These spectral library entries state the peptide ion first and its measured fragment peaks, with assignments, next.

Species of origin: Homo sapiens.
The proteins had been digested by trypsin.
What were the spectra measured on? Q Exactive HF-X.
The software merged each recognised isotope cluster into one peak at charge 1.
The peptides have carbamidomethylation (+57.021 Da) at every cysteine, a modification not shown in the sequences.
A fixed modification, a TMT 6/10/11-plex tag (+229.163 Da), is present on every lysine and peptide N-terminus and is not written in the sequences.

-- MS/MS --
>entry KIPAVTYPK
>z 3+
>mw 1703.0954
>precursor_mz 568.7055
101.071/2  102.055/2  110.072/15  112.087/2  115.087/1
120.081/3  133.043/1  136.076/12(Imm-Y)  141.103/2  155.126/1
156.123/1  158.093/2  158.129/1  158.136/1  169.098/3
173.150/3  175.119/12  175.157/2  176.160/2  183.150/2
186.113/3  186.153/2  188.160/3  197.129/1  198.644/2
211.144/1  211.652/2  214.422/2  224.660/2  230.171/51(tag ion)
237.124/2  237.169/4(y2++)  247.197/2  248.182/5  253.167/3
298.177/1  313.245/3  313.720/1  315.204/2  315.260/2
316.203/6  326.172/1  330.271/2  343.255/2  351.203/1
376.276/17(y1+)  386.261/2  429.303/1  430.303/5  463.309/1
473.330/40(y2+)  481.274/1  483.825/2  489.361/1  515.394/1
525.859/4(b6-H2O++)  526.353/6(b6-NH3++)  533.367/1  543.388/3  559.383/2
559.435/9(a1+)  561.319/2  585.387/2  587.430/17(b1+)  618.348/2
631.325/2  636.357/2  636.394/4(y3+)  672.519/17(a2+)  700.514/14(b2+)
711.480/1  737.442/4(y4+)  742.516/15  797.566/2(b3+)  836.509/1(y5+)
840.610/13(a4+)  868.604/16(b4+)  889.577/2  890.562/1  939.679/8(a5+)
948.593/4  960.614/3  961.613/10  963.621/12  967.674/9(b5+)
979.529/2  979.622/4  980.567/4  981.630/5  1004.600/3(y7+)
1010.662/3  1033.687/6  1036.639/2  1040.726/2(a6+)  1047.662/1
1068.723/8(b6+)  1118.740/100  1203.789/1  1483.854/2  1546.989/6
Certainty: 0.99